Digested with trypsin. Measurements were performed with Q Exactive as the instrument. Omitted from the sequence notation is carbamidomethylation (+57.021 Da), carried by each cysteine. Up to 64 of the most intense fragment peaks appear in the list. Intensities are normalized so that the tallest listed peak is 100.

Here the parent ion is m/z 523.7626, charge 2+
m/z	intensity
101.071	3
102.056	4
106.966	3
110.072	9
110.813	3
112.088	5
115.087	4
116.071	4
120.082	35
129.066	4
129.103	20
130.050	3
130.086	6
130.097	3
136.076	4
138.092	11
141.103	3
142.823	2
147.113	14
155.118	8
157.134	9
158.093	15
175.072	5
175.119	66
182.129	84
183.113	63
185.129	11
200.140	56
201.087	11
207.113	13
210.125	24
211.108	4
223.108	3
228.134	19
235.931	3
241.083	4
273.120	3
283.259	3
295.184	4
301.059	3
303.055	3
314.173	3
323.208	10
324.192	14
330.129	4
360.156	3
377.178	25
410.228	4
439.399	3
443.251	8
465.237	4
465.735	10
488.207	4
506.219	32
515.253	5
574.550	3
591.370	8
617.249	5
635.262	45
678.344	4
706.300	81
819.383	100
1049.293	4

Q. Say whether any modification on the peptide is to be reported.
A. No, nothing to report.

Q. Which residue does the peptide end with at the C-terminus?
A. Arginine, R.

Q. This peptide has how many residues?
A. The peptide is 9 residues long.

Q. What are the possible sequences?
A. QVLAEESDR
Estimated confidence: confident

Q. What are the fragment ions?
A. 175.119 y1 +R | 377.178 y3 +SD | 506.219 y4 +E | 635.262 y5 +E | 706.300 y6 +A | 819.383 y7 +L | 228.134 b2 +QV | 158.093 y1-NH3 | 273.120 y2-NH3 | 488.207 y4-H2O | 617.249 y5-H2O | 210.125 b2-H2O | 211.108 b2-NH3 | 323.208 b3-H2O | 324.192 b3-NH3 | 101.071 a1 | 200.140 a2 | 157.134 LA-CO internal | 185.129 LA internal | 201.087 AE internal | 314.173 LAE internal | 330.129 AEE internal | 102.056 Imm-E | 112.088 Imm-R-NH3

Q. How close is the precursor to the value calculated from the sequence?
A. m/z calculated: 523.7593. Resulting error: +6.3 ppm.

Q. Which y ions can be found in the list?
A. y1, y3, y4, y5, y6 and y7.

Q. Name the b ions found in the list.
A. b2.